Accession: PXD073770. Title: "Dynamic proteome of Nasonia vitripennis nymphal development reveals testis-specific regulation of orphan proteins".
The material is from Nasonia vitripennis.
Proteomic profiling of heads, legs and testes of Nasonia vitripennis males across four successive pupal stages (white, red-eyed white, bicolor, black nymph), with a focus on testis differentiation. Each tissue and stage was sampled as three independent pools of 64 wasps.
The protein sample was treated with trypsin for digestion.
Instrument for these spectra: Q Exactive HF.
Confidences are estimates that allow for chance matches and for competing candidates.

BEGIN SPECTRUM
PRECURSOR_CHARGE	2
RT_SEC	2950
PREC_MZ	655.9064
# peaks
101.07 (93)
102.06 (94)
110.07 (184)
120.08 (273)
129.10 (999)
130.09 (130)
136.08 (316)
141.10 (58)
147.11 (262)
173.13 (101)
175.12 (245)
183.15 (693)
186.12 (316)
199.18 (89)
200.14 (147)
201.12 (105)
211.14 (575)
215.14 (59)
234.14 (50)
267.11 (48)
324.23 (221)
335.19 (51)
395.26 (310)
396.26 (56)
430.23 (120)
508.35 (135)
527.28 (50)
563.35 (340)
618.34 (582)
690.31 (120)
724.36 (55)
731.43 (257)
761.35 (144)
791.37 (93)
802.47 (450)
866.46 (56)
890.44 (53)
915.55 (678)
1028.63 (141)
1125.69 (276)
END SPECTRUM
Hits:
* GKPIIALPSVTSK - 0.99
Chemical formula: C60H107N15O17 | Calculated mass: 1309.7969 Da | Protein match: Acetyl-CoA hydrolase (100116975, A0A7M7G6J4) | Precursor neutral mass: 1309.798 Da | Order not shown by the fragments: G1-K2, P8-V10
Peak identities:
ion	m/z
y1-H2O	129.10
y1-NH3	130.09
y1	147.11
b2	186.12
y2	234.14
int(PII)	324.23
y3	335.19
int(PIIA)	395.26
b4	396.26
int(PIIAL)	508.35
y11^2+	563.35
y6	618.34
y7	731.43
y8	802.47
y9	915.55
y10	1028.63
y11	1125.69